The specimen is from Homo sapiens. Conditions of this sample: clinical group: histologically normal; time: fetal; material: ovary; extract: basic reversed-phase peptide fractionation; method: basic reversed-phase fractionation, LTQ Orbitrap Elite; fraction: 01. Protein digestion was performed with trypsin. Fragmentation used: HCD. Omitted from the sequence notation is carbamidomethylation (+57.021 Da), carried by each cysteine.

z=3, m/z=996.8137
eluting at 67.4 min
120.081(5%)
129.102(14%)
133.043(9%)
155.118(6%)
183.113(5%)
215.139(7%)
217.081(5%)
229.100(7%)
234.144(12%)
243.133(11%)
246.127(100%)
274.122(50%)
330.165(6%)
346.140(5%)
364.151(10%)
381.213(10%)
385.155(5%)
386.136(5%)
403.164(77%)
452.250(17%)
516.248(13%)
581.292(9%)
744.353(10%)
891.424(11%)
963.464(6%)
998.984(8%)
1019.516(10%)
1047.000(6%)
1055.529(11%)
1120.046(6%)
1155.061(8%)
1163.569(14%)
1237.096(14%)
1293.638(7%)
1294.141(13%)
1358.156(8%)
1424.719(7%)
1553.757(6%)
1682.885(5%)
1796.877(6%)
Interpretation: CLELFSELAEDKENYKKFYEAFSK
Confidence: 99%
Other possibilities: n/a
Modified residues: only the fixed ones
Elemental formula: C137H202N30O43S
Calculated mass: 2987.4263 Da
Source protein: Heat shock protein HSP 90-beta (HSP90AB1, P08238)
Protein positions: 412-435
Protein's organism: Homo sapiens
Annotated peaks: {"imm. F": 120.081, "y1-H2O": 129.102, "a1": 133.043, "LE-CO internal": 215.139, "SE internal": 217.081, "y2": 234.144, "LE internal": 243.133, "a2": 246.127, "b2": 274.122, "SEL internal": 330.165, "FSE-H2O internal": 346.140, "FSE internal": 364.151, "y3": 381.213, "b3-H2O": 385.155, "b3": 403.164, "y4": 452.250, "b4": 516.248, "y5": 581.292, "y6": 744.353, "y7": 891.424, "y15++": 963.464, "y16++": 998.984, "y8": 1019.516, "y17++": 1055.529, "y18++": 1120.046, "y19++": 1163.569, "y20++": 1237.096, "y21++": 1293.638, "y21++ isotope": 1294.141, "y22++": 1358.156, "y11": 1424.719, "y12": 1553.757, "y14": 1796.877}